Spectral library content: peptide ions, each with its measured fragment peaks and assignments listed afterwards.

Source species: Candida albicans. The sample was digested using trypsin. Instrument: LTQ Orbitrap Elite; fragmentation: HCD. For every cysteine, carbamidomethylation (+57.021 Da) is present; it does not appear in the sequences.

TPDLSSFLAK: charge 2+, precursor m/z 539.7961
120.082 | 100.00 imm F
213.088 | 59.72 int(PD)
880.484 | 54.79 y8
233.166 | 50.34 int(FL-CO)
489.272 | 47.49 y9^2
147.114 | 47.46 y1
171.114 | 43.41 a2
129.103 | 43.12 y1-H2O
652.371 | 40.70 y6
218.151 | 35.69 y2
201.125 | 32.79 y2-NH3
765.455 | 32.30 y7
130.087 | 28.47 y1-NH3
199.109 | 24.52 b2
314.137 | 23.44 b3
185.093 | 22.36 int(PD-CO)
166.087 | 21.29
185.166 | 18.84
261.161 | 18.40 int(FL)
136.076 | 17.55
707.400 | 16.92
636.360 | 16.80
331.235 | 16.64 y3
992.535 | 15.60
110.072 | 13.60
565.337 | 13.39 y5
326.172 | 13.35 int(PDL)
173.130 | 12.56
175.120 | 11.40
868.465 | 11.21
183.114 | 10.69
322.142 | 10.18 int(SSF)
229.119 | 9.81 int(DL)
213.161 | 9.60
200.140 | 9.45 y2-H2O
159.092 | 9.30
977.536 | 8.98 y9
144.081 | 8.82
157.134 | 8.67 int(LA-CO)
153.104 | 8.33
155.119 | 8.26
296.198 | 7.83
280.131 | 7.68
296.126 | 7.65 b3-H2O
143.119 | 7.51
304.133 | 7.43 int(SSF-H2O)
223.110 | 7.37
181.098 | 6.66 b2-H2O
185.129 | 6.40 int(LA)
532.243 | 6.31
272.162 | 6.30
200.103 | 6.24
579.337 | 6.05
399.225 | 6.02 a4
478.304 | 5.99 y4
435.225 | 5.96 int(LSSF)
877.500 | 5.84
640.349 | 5.80
235.109 | 5.77 int(SF)
232.142 | 5.67
369.201 | 5.50
318.184 | 5.45
507.267 | 5.40
203.122 | 5.28
215.140 | 5.14
104.054 | 4.98
141.103 | 4.98
251.104 | 4.96
496.769 | 4.65
395.197 | 4.47
348.194 | 4.46 int(SFL)
294.182 | 4.35
286.141 | 4.25 a3
187.145 | 4.21
204.135 | 4.16
647.308 | 4.14 int(PDLSSF)
422.241 | 4.11
413.207 | 4.08 int(PDLS)
102.056 | 3.98
629.297 | 3.92
155.082 | 3.91
197.129 | 3.86
129.067 | 3.79
493.281 | 3.77
480.266 | 3.68 y9-H2O^2
115.087 | 3.61
967.518 | 3.58
721.374 | 3.53
169.134 | 3.52
692.373 | 3.48
101.072 | 3.45
314.210 | 3.45 y3-NH3
228.136 | 3.42
199.182 | 3.39
407.231 | 3.36
863.463 | 3.31 y8-NH3
403.196 | 3.25
211.145 | 3.23
427.223 | 3.22 b4
227.177 | 3.16
Confidence in the match: 99%

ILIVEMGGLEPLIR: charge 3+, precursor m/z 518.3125
498.343 | 100.00 y4
299.064 | 91.26
167.057 | 36.35
129.103 | 35.52
120.082 | 34.84
175.120 | 34.79 y1
102.056 | 30.44 imm E
199.182 | 30.40 a2
227.177 | 30.25 b2
627.387 | 20.91 y5
796.351 | 19.13
215.140 | 18.23
344.978 | 16.74
249.675 | 15.93 y4^2
243.135 | 15.66
826.435 | 15.64
415.039 | 14.87
288.205 | 13.59 y2
185.166 | 13.49
186.124 | 13.28
924.451 | 13.10
104.054 | 13.06 imm M
854.512 | 12.78 y8
401.290 | 12.63 y3
211.145 | 12.52
110.072 | 12.07
157.134 | 11.98
143.119 | 11.74
680.376 | 11.21
251.152 | 11.09
359.031 | 10.53
183.150 | 10.50
136.077 | 10.09
149.046 | 10.08
239.096 | 9.99
667.307 | 9.84
281.051 | 9.83
340.261 | 9.65 b3
567.291 | 9.64
481.318 | 9.30 y4-NH3
213.162 | 8.05
462.727 | 8.03
201.125 | 8.01
229.119 | 7.89
147.114 | 7.86
228.136 | 7.75 int(GGL)
455.289 | 7.52 int(LIVE)
271.178 | 7.49 y2-NH3
185.131 | 6.17
342.203 | 6.13 int(IVE)
173.129 | 6.10
130.088 | 5.53
171.114 | 5.46
609.378 | 5.37 y5-H2O
640.334 | 5.31
538.268 | 5.30
187.182 | 5.29
294.183 | 5.27
263.140 | 5.16
549.282 | 5.10
158.093 | 5.01 y1-NH3
214.120 | 4.94
631.825 | 4.68
985.547 | 4.66 y9
225.044 | 4.63
631.325 | 4.61
700.373 | 4.56
246.091 | 4.34 int(MGG)
391.196 | 4.28
239.116 | 4.25
727.367 | 4.23
223.065 | 4.21
197.130 | 4.21
749.419 | 4.15
767.374 | 4.06
1114.596 | 4.04 y10
331.181 | 3.96
797.491 | 3.94 y7
356.223 | 3.93
352.200 | 3.92
1037.524 | 3.74
662.365 | 3.72
242.188 | 3.67
551.295 | 3.67
185.093 | 3.58
587.287 | 3.36
850.542 | 3.27
324.230 | 3.23 int(PLI)
810.449 | 3.22
652.384 | 3.21
550.300 | 3.21
245.166 | 3.20
187.145 | 3.19
341.218 | 3.08
347.230 | 3.08
141.103 | 3.06
384.265 | 3.02 y3-NH3
313.188 | 3.02
234.125 | 2.85
116.072 | 2.85
Confidence in the match: 99%

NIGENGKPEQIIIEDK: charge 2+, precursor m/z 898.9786
901.541 | 100.00
514.291 | 15.59
496.280 | 15.47
388.258 | 10.84
200.141 | 10.79 a2
129.103 | 9.22 y1-H2O
275.173 | 9.08
1084.593 | 8.36 y9
258.146 | 7.10
401.206 | 7.06
627.374 | 7.03
588.375 | 6.41
486.295 | 6.29
383.195 | 6.24
367.236 | 6.00
262.141 | 5.90 y2
100.173 | 5.58
147.114 | 5.51 y1
504.269 | 4.93 y4
175.120 | 4.73
564.316 | 4.25
228.136 | 4.22 b2
257.162 | 4.12 a3
373.174 | 3.94 y3-H2O
185.130 | 3.68
391.185 | 3.55 y3
314.170 | 3.37
501.345 | 3.07
884.512 | 3.00
355.163 | 2.96
242.151 | 2.94
717.416 | 2.79
890.468 | 2.73 precursor-NH3^2
581.332 | 2.55
617.356 | 2.51 y5
609.369 | 2.51
130.087 | 2.40 y1-NH3
785.410 | 2.35 y14^2
102.056 | 2.34 imm E
883.532 | 2.22
254.151 | 2.18
120.082 | 2.12
136.077 | 2.11
226.120 | 2.09
755.433 | 2.08
312.118 | 2.07
173.093 | 2.06
186.124 | 2.00
443.253 | 1.97
640.339 | 1.97
243.135 | 1.95
312.155 | 1.94
201.088 | 1.92
1314.745 | 1.82
1569.806 | 1.80 y14
330.166 | 1.78
901.805 | 1.78
468.283 | 1.78
240.135 | 1.65
183.114 | 1.64
330.129 | 1.61
599.372 | 1.59
341.183 | 1.59
301.116 | 1.59
259.094 | 1.59
157.135 | 1.58
110.072 | 1.54
331.128 | 1.53
283.141 | 1.52
1067.535 | 1.48
201.123 | 1.45
880.381 | 1.44
1081.590 | 1.43
285.158 | 1.42 b3
882.503 | 1.39
317.218 | 1.38
891.453 | 1.36
100.165 | 1.35
235.108 | 1.34
469.204 | 1.33
207.113 | 1.32
183.077 | 1.26
901.889 | 1.24
1269.689 | 1.23
314.208 | 1.22
425.238 | 1.21
385.244 | 1.21
446.260 | 1.20
244.129 | 1.14 y2-H2O
414.198 | 1.14 b4
468.233 | 1.13
538.342 | 1.11
486.230 | 1.10
300.163 | 1.09
355.234 | 1.09
1181.595 | 1.08 b11+i
480.316 | 1.07
1383.715 | 1.07
469.262 | 1.06
1180.588 | 1.06 b11
Confidence in the match: 99%

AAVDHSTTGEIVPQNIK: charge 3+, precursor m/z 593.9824
213.161 | 100.00
143.119 | 95.65
599.355 | 73.97 y5
185.166 | 73.00
179.094 | 55.52
761.320 | 55.13
207.089 | 53.86
136.076 | 50.88
171.114 | 46.58
110.072 | 44.90 imm H
969.432 | 40.48 b10
370.152 | 38.33
129.103 | 37.35 y1-H2O
874.405 | 37.33
509.243 | 28.15
147.113 | 28.00 y1
1017.478 | 25.95
469.222 | 25.32
312.229 | 24.60
340.163 | 24.16
199.181 | 22.20
175.120 | 21.70
178.062 | 21.39
120.082 | 21.37
629.304 | 17.87
582.308 | 17.54
739.329 | 17.50
973.473 | 17.11
102.056 | 16.76 imm E
532.250 | 16.03
492.244 | 15.75
700.340 | 15.75
552.760 | 15.69
1104.512 | 15.45
300.182 | 15.43 y5^2
1015.440 | 13.32
576.265 | 13.04
226.120 | 13.00
886.397 | 12.78
130.087 | 12.71 y1-NH3
258.145 | 12.68
214.161 | 12.65
920.427 | 12.43
698.424 | 12.29 y6
275.172 | 12.18
461.234 | 11.39
961.489 | 11.11
263.141 | 11.05
453.249 | 11.00
1082.515 | 10.89 b11
374.241 | 10.80 y3
360.201 | 10.11
209.105 | 9.94
1019.459 | 9.82
197.130 | 9.70
704.296 | 9.42
948.500 | 9.16
115.087 | 8.77 a2
227.176 | 8.56
342.158 | 8.30
235.144 | 7.87
391.197 | 7.87
924.367 | 7.83
187.072 | 7.69
155.082 | 7.32
249.124 | 7.03
390.201 | 6.96
315.156 | 6.88
260.198 | 6.87 y2
233.166 | 6.84
300.155 | 6.77
840.389 | 6.62 b9
425.255 | 6.45
201.124 | 6.26
257.162 | 6.20
832.429 | 6.12
231.114 | 6.05
196.146 | 6.04
242.151 | 6.01 b3
500.238 | 5.99
101.072 | 5.94 imm Q
1203.579 | 5.82
143.082 | 5.77 b2
494.240 | 5.73 b5
279.098 | 5.37
863.417 | 5.33
809.339 | 5.16
376.226 | 5.09
224.140 | 5.03 b3-H2O
581.267 | 4.98 b6
941.434 | 4.97 a10
460.716 | 4.96
310.177 | 4.93
288.204 | 4.89
215.140 | 4.83
225.099 | 4.82
187.109 | 4.74
229.119 | 4.74
681.385 | 4.57
157.098 | 4.52
Confidence in the match: 99%